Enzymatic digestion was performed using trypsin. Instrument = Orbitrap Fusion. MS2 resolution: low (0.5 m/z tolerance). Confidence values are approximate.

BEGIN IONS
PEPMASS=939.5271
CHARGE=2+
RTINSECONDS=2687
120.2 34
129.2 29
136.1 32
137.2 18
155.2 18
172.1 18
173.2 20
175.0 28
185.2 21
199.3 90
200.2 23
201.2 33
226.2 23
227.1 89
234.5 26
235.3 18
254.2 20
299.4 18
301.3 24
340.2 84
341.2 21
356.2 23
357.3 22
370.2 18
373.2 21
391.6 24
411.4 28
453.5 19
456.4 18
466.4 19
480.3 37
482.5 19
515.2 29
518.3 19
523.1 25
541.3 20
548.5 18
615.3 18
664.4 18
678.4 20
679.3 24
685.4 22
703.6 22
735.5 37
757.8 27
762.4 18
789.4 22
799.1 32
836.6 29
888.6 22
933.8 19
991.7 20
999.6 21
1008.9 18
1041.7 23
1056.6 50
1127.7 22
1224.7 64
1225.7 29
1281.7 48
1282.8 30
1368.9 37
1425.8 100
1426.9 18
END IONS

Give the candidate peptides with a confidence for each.
IIILGSGPAGYTAAIYAAR - almost certain

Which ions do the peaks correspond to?
136.1 immonium Y; 175.0 y1; 199.3 a2; 227.1 b2; 340.2 b3; 453.5 b4; 480.3 y4; 482.5 a5; 664.4 y6; 735.5 y7; 836.6 y8; 999.6 y9; 1056.6 y10; 1127.7 y11; 1224.7 y12; 1225.7 y12 M+1; 1281.7 y13; 1282.8 y13 M+1; 1368.9 y14; 1425.8 y15; 1426.9 y15 M+1

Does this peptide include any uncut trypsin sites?
There are none.

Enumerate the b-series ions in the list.
b2, b3 and b4.